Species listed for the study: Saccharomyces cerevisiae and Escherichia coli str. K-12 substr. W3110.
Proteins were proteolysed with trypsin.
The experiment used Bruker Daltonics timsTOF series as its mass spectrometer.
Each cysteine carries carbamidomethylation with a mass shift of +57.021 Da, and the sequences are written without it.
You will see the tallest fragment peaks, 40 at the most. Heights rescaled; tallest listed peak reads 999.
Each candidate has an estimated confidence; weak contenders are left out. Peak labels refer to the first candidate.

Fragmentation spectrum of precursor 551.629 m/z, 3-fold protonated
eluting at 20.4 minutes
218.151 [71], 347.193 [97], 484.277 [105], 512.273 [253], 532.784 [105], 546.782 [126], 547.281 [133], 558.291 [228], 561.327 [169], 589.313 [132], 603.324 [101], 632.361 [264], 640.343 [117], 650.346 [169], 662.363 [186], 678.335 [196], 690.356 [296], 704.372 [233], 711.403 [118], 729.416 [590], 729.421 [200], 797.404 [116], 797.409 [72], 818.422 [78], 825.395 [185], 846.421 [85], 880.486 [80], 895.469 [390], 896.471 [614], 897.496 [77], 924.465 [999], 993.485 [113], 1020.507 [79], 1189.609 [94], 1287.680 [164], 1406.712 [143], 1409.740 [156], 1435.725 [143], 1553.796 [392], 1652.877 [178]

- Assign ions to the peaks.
  y2 +AK = 218.151, y3 +E = 347.193, y5 +LT = 561.327, y6 +A = 632.361, y7 +P = 729.416, y10++ +TPH = 532.784, y13 +ADR = 1406.712, y14 +F = 1553.796, b5 = 589.313, b6 +T = 690.356, b8 +PH = 924.465, b10++ +PA = 546.782, b11++ +L = 603.324, b13 +TE = 1435.725, y7-H2O = 711.403, a6 = 662.363, a8 = 896.471, parent = 1652.877, internal PALTE = 512.273, b10++ 13C = 547.281

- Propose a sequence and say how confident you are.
  VFADRTPHPALTEAK
Confidence: very strong, 99%

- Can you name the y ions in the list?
  y2, y3, y5, y6, y7, y10, y13 and y14.

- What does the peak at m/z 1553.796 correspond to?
  m/z 1553.796: y14, the last 14 residues (FADRTPHPALTEAK), charge 1+.

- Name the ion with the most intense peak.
  m/z 924.465: b8, the first 8 residues (VFADRTPH), charge 1+.